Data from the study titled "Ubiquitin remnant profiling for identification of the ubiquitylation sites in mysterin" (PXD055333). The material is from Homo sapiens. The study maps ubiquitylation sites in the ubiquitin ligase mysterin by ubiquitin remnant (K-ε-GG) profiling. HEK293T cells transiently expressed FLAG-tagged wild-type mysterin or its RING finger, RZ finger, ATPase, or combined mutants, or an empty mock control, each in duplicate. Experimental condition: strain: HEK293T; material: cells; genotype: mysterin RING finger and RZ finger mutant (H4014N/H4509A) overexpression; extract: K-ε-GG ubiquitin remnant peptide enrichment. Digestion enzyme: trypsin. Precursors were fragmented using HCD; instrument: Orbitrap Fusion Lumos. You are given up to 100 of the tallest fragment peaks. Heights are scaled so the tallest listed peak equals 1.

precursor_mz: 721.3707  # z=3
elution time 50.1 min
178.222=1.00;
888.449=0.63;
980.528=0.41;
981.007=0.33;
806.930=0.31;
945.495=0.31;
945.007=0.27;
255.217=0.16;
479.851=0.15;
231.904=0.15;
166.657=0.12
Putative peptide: AMAIYK[GG]QSQHMTEVVRR [90%]
Modified residues: a diglycine remnant of ubiquitin on K6
Molecular formula: C91H152N30O27S2
Precursor mass error: +0.8 ppm
Intensity explained: 42%
Cleavages seen: 4 of 16
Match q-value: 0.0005
Protein match: Cellular tumor antigen p53 (TP53, P04637)
Protein positions: 159-175
Organism: Homo sapiens
Order not fixed by the main ion series: A1-M2, K6-R17
Ion assignments:
806.930 y12 2+
888.449 y13 2+
945.007 y14 2+
980.528 y15 2+